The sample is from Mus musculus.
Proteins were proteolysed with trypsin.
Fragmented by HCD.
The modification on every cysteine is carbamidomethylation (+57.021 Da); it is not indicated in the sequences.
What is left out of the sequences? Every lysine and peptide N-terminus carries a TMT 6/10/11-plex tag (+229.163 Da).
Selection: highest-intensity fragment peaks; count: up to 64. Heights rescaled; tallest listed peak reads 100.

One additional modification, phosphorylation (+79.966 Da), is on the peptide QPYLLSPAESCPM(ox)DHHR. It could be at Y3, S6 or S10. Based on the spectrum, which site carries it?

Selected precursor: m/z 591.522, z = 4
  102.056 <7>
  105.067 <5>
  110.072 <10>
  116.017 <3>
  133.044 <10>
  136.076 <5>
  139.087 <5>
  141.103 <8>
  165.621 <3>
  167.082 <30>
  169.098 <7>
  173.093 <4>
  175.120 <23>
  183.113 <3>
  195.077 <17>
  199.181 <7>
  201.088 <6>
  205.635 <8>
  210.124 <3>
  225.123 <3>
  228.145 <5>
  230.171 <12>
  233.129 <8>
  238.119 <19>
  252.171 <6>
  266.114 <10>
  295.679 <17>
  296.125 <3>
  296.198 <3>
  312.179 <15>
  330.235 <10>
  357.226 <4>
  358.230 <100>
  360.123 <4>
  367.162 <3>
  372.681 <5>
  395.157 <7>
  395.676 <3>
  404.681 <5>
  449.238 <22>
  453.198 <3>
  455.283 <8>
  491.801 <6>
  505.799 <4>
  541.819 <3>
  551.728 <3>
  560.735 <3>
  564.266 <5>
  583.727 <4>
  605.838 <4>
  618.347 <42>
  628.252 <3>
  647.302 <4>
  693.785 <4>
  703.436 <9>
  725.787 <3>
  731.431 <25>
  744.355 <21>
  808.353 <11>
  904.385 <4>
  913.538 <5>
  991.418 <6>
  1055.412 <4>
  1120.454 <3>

The evidence from b3 at 618.347 and b4 at 731.431 fits S6 and not Y3. S6 accounts for y10++ at 628.252 and y8 at 1055.412, which S10 cannot do. Modified at S6: QPYLLS(ph)PAESCPM(ox)DHHR.

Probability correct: 99%
Assigned peaks:
ion	m/z
y1	175.12
y2	312.18
y3	449.24
y3++	225.12
y4	564.27
y6	808.35
y6++	404.68
y8	1055.41
y10++	628.25
b1	358.23
b2	455.28
b3	618.35
b4	731.43
y5-CH4SO	647.30
y6-CH4SO	744.36
y6-CH4SO++	372.68
y6-H2O++	395.68
y7-CH4SO	904.39
y8-CH4SO	991.42
y9-H2O++	583.73
b6-H3PO4	913.54
a1	330.24
a4	703.44
int PA-CO	141.10
int PA	169.10
int AE-CO	173.09
int AE	201.09
int PM(ox)D	360.12
immonium E	102.06
immonium H	110.07
immonium C(cam)	133.04
immonium Y	136.08
cleaved tag	230.17